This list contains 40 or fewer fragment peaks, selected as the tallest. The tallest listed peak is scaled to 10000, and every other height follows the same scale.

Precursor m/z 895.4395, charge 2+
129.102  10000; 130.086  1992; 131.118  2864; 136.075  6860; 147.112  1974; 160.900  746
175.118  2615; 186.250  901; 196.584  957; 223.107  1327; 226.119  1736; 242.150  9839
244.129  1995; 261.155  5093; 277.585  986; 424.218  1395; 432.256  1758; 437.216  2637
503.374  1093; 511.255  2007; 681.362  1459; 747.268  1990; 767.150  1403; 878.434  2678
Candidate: LQATTGHAEEAVASYNK
Match confidence: fairly high, 90%
PTMs: none
Calculated mass: 1788.8642 Da
Cleavages seen: 6 of 16
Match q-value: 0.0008
Stretches of unproven order: L1-Q2, A3-A11, V12-A13
Interpreted peaks:
129.102 → y1-18
130.086 → y1-17
136.075 → imm(Y)
147.112 → y1
242.150 → b2
244.129 → y2-17
261.155 → y2
424.218 → y3
511.255 → y4
681.362 → y6

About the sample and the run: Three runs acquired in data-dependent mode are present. For digestion, trypsin was used. Fragmentation = HCD.